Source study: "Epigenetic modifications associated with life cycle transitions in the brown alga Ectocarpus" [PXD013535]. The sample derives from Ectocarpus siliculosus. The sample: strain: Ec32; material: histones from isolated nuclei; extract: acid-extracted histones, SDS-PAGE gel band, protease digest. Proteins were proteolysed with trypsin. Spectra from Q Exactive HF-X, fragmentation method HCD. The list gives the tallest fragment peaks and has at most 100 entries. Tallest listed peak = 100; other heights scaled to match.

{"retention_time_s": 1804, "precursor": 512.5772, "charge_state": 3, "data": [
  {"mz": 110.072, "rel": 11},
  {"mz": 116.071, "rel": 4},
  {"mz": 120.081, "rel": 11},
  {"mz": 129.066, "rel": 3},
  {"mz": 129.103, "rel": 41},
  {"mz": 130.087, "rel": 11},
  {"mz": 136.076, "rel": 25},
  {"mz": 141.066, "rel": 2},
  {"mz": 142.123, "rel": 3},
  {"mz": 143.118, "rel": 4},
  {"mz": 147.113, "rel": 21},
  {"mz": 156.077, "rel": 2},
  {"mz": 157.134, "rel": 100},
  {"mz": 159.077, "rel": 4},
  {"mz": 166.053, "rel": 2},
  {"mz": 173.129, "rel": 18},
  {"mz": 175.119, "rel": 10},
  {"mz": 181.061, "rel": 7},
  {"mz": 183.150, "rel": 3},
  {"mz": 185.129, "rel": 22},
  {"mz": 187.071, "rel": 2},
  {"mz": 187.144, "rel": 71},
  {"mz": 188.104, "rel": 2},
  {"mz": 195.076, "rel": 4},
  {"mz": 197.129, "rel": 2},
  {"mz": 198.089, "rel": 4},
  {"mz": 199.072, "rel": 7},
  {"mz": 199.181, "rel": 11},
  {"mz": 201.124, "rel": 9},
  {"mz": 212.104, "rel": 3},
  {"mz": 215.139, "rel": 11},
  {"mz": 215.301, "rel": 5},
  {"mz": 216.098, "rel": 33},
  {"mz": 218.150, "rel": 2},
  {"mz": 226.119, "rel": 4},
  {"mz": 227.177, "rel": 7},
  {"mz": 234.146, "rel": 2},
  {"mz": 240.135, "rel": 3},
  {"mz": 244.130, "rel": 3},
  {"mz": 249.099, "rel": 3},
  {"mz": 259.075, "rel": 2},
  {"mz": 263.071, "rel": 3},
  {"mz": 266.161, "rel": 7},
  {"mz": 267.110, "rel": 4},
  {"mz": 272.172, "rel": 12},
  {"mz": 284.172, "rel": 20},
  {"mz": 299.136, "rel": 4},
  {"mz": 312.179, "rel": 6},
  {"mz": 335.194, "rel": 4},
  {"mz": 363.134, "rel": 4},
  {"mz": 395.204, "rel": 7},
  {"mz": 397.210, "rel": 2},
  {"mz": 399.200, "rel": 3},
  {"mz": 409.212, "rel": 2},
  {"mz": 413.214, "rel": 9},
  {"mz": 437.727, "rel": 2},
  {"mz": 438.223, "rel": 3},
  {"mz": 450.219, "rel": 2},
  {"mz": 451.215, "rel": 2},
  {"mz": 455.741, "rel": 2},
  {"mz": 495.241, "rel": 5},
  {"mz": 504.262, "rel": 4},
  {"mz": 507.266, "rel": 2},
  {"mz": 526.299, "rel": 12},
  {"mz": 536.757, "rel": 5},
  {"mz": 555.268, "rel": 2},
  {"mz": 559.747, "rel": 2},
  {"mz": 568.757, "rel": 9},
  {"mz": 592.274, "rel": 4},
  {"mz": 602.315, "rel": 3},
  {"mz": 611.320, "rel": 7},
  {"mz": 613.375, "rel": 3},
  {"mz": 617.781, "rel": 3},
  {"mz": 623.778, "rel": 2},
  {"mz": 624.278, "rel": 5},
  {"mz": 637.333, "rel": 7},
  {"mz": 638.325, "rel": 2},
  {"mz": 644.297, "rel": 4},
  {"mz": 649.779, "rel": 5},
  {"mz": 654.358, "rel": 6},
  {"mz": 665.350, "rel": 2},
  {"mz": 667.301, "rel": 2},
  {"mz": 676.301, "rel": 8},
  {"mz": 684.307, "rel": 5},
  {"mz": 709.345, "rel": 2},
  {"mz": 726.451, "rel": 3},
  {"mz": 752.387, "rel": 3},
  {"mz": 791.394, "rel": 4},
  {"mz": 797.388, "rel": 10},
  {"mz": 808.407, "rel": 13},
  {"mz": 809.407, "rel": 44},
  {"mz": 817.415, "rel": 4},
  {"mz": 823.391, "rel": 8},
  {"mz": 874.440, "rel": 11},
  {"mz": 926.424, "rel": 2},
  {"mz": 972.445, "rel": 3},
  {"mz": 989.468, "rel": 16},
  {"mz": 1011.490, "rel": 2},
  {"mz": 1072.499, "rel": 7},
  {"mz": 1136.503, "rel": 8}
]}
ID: AISQM(ox)N(deam)GYQIEHK
Est. probability: 99%
PTMs: oxidation on M5 and deamidation on N6
Calculated mass: 1534.7086 Da
Error: +0.8 ppm
Share of listed intensity explained: 46%
Bond coverage: 10 of 12
Organism: Ectocarpus siliculosus
Assigned peaks: 157.134 -> a2, 129.103 -> y1-H2O, 136.076 -> imm(Y), 185.129 -> b2, 147.113 -> y1, 284.172 -> y2, 989.468 -> y8, 526.299 -> y4, 130.087 -> y1-NH3, 110.072 -> imm(H), 874.440 -> y7, 413.214 -> y3, 568.757 -> y9(2+), 1136.503 -> y9, 676.301 -> y11(2+), 266.161 -> y2-H2O, 637.333 -> y5-NH3, 395.204 -> y3-H2O, 654.358 -> y5, 536.757 -> y9-CH4SO(2+), 495.241 -> y8(2+), 624.278 -> y10-NH3(2+), 363.134 -> internal SQM(ox), 817.415 -> y6, 972.445 -> y8-NH3, 623.778 -> y10-H2O(2+), 437.727 -> y7(2+), 559.747 -> y9-H2O(2+), 667.301 -> y11-H2O(2+), 409.212 -> y6(2+)